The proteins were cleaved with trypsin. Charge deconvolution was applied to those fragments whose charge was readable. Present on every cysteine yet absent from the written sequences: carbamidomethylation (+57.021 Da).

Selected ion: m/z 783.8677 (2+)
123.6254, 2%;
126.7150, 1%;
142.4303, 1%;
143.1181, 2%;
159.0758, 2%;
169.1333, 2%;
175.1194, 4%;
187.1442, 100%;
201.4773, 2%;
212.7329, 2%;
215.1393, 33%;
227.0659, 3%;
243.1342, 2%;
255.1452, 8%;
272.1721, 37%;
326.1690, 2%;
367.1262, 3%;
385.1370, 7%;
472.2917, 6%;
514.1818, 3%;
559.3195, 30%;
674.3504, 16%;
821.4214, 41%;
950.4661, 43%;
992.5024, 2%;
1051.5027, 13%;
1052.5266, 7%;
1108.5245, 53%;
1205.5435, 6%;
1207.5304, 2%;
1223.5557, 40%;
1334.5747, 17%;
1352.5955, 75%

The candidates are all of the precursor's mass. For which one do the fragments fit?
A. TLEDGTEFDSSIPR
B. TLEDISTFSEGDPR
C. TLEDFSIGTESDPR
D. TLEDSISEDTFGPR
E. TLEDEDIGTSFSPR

Choice A, TLEDGTEFDSSIPR. Matching b and y ions: 12 for A, 6 for B, 6 for C, 6 for D and 6 for E.

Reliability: high
Peak identities: 175.1194 = y1, 272.1721 = y2, 472.2917 = y4, 559.3195 = y5, 674.3504 = y6, 821.4214 = y7, 950.4661 = y8, 1051.5027 = y9, 1108.5245 = y10, 1223.5557 = y11, 1352.5955 = y12, 215.1393 = b2, 255.1452 = y2-NH3, 1205.5435 = y11-H2O, 1334.5747 = y12-H2O, 326.1690 = b3-H2O, 187.1442 = a2, 159.0758 = int. GT, 243.1342 = int. LE